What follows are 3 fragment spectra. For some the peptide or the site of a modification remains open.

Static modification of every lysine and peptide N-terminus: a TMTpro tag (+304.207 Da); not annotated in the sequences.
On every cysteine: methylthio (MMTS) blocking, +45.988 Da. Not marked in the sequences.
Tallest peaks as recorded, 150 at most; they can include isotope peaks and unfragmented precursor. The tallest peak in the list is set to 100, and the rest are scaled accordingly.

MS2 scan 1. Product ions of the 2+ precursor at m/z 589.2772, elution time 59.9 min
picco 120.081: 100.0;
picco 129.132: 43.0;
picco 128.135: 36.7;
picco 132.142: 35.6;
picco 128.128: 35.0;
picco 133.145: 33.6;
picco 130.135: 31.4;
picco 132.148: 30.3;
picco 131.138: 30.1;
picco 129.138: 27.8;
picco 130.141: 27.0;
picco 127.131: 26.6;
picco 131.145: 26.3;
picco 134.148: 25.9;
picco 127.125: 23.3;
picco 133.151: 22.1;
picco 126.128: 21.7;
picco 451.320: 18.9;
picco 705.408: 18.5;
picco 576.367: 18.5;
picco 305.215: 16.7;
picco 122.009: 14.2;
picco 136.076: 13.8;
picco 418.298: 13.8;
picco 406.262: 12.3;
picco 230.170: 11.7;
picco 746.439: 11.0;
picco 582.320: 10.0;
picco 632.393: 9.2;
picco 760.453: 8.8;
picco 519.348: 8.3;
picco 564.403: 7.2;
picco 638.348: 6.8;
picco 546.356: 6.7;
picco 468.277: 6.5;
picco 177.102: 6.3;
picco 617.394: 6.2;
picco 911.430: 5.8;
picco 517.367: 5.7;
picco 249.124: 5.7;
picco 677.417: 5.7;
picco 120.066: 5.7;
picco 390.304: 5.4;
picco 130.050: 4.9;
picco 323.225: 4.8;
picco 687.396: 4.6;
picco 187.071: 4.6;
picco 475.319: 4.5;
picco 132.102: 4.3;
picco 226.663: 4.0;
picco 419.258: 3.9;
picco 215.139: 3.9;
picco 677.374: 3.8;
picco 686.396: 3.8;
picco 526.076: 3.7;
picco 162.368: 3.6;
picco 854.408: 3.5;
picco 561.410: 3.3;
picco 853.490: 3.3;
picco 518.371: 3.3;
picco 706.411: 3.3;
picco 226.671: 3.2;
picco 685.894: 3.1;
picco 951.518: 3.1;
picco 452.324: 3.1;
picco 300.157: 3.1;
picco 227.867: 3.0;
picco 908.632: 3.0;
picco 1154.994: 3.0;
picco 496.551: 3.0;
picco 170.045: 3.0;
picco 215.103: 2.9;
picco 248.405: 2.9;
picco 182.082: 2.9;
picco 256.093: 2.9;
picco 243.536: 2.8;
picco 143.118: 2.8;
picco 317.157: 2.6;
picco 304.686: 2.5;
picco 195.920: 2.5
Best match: TLGECGFT [secure]
Molecular formula: C44[13C]7H81N9[15N]2O16S2
From protein: Elongin-B (ELOB, Q15370)
Order not fixed by the main ion series: none
Interpreted peaks:
| m/z | ion |
|---|---|
| 120.081 | immonium F |
| 129.132 | tag reporter |
| 128.135 | tag reporter |
| 132.142 | tag reporter |
| 128.128 | tag reporter |
| 133.145 | tag reporter |
| 130.135 | tag reporter |
| 132.148 | tag reporter |
| 131.138 | tag reporter |
| 129.138 | tag reporter |
| 130.141 | tag reporter |
| 127.131 | tag reporter |
| 131.145 | tag reporter |
| 134.148 | tag reporter |
| 127.125 | tag reporter |
| 133.151 | tag reporter |
| 126.128 | tag reporter |
| 705.408 | b4 |
| 576.367 | b3 |
| 305.215 | tag ion |
| 406.262 | b1 |
| 519.348 | b2 |
| 911.430 | b6 |
| 249.124 | y2-H2O |
| 677.417 | a4 |
| 120.066 | y1 |
| 687.396 | b4-H2O |
| 854.408 | b5 |
| 706.411 | b4 isotope |
| 300.157 | int(LGE) |

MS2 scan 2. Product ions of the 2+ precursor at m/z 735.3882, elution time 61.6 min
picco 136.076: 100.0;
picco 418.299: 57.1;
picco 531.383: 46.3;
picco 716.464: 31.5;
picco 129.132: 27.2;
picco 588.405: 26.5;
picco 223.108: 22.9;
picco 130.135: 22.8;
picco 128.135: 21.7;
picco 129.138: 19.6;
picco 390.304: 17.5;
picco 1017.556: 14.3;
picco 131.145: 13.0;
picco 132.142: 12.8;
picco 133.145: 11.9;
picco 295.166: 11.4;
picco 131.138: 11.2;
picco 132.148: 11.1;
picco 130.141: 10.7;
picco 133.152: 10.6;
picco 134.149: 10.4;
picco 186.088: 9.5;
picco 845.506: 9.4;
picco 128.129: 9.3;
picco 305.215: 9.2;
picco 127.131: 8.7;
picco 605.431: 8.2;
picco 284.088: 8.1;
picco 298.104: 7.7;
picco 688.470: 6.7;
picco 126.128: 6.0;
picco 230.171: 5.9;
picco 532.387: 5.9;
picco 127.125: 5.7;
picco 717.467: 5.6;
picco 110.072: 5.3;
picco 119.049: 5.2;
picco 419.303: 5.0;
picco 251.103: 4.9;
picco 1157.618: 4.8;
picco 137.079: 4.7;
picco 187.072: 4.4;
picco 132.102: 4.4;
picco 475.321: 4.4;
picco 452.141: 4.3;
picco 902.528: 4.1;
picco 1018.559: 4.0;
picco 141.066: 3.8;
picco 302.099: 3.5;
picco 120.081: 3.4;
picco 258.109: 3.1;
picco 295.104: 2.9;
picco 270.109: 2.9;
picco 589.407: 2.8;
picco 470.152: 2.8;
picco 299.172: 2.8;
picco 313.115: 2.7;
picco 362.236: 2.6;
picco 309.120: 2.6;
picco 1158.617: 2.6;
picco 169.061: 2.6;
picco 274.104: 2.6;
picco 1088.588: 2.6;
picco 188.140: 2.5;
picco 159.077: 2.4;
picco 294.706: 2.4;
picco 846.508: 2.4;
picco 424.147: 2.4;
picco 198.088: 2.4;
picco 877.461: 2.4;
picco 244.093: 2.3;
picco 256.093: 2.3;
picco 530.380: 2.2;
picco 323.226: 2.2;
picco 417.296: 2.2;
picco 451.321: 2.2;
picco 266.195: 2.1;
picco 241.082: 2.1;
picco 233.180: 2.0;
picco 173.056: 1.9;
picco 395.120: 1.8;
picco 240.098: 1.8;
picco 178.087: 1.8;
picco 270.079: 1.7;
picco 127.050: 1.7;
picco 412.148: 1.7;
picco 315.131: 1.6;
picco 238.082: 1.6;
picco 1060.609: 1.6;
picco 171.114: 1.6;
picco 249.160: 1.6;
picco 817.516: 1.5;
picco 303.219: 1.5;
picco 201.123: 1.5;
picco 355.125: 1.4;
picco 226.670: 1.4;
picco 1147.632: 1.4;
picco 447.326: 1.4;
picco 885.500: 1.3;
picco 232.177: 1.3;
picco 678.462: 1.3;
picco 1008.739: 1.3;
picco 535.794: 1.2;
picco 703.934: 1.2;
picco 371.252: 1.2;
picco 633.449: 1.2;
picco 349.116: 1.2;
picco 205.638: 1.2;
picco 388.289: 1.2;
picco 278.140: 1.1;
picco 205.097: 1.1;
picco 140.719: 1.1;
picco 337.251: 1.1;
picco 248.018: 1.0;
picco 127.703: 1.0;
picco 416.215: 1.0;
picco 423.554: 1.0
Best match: ILGQEGDASYL [secure]
Molecular formula: C59[13C]7H105N13[15N]2O22
From protein: Interleukin enhancer-binding factor 2 (ILF2, Q12905)
Order not fixed by the main ion series: Y10-L11
Interpreted peaks:
| m/z | ion |
|---|---|
| 136.076 | immonium Y |
| 418.299 | b1 |
| 531.383 | b2 |
| 716.464 | b4 |
| 129.132 | tag reporter |
| 588.405 | b3 |
| 223.108 | int(SY-CO) |
| 130.135 | tag reporter |
| 128.135 | tag reporter |
| 129.138 | tag reporter |
| 390.304 | a1 |
| 1017.556 | b7 |
| 131.145 | tag reporter |
| 132.142 | tag reporter |
| 133.145 | tag reporter |
| 295.166 | y2 |
| 131.138 | tag reporter |
| 132.148 | tag reporter |
| 130.141 | tag reporter |
| 133.152 | tag reporter |
| 134.149 | tag reporter |
| 186.088 | int(GQ) |
| 845.506 | b5 |
| 128.129 | tag reporter |
| 305.215 | tag ion |
| 127.131 | tag reporter |
| 284.088 | int(EGD-H2O) |
| 688.470 | a4 |
| 126.128 | tag reporter |
| 532.387 | b2 isotope |
| 127.125 | tag reporter |
| 717.467 | b4 isotope |
| 419.303 | b1 isotope |
| 251.103 | int(SY) |
| 1157.618 | b9-H2O |
| 137.079 | immonium Y isotope |
| 187.072 | int(EG) |
| 902.528 | b6 |
| 1018.559 | b7 isotope |
| 141.066 | int(AS-H2O) |
| 302.099 | int(EGD) |
| 258.109 | int(QE) |
| 589.407 | b3 isotope |
| 299.172 | int(LGQ) |
| 1158.617 | b9-H2O isotope |
| 169.061 | int(EG-H2O) |
| 274.104 | int(DAS) |
| 1088.588 | b8 |
| 159.077 | int(AS) |
| 846.508 | b5 isotope |
| 244.093 | int(GDA) |
| 256.093 | int(DAS-H2O) |
| 173.056 | int(GD) |
| 240.098 | int(QE-H2O) |
| 315.131 | int(GQE) |
| 171.114 | int(LG) |
| 817.516 | a5 |
| 885.500 | b6-NH3 |

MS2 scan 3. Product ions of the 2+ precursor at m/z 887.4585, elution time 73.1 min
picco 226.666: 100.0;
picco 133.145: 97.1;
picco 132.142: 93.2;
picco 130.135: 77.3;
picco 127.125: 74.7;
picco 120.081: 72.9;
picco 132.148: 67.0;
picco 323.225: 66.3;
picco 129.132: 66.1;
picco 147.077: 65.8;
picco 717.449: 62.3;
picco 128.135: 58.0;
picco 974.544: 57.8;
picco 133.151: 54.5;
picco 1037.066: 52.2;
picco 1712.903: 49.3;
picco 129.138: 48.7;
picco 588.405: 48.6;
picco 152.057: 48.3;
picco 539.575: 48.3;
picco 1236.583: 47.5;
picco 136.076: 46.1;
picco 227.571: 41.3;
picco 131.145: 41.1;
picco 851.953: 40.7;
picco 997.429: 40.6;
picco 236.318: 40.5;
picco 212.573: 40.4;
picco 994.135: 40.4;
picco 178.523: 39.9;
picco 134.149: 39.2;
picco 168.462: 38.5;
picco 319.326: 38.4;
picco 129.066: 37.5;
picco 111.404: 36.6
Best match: GLLEEQYFELTQ [favoured]
Interpreted peaks:
| m/z | ion |
|---|---|
| 133.145 | tag reporter |
| 132.142 | tag reporter |
| 130.135 | tag reporter |
| 127.125 | tag reporter |
| 120.081 | immonium F |
| 132.148 | tag reporter |
| 129.132 | tag reporter |
| 147.077 | y1 |
| 717.449 | b4 |
| 128.135 | tag reporter |
| 974.544 | b6 |
| 133.151 | tag reporter |
| 129.138 | tag reporter |
| 588.405 | b3 |
| 136.076 | immonium Y |
| 131.145 | tag reporter |
| 134.149 | tag reporter |
| 129.066 | y1-H2O |

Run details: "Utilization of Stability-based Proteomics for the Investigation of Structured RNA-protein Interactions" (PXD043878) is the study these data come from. The sample was sourced from Homo sapiens. Sample details: strain: LNCaP; material: nuclear lysate. The digesting enzyme was trypsin. Mass spectrometer: Orbitrap Exploris 480. Fragmentation method: HCD.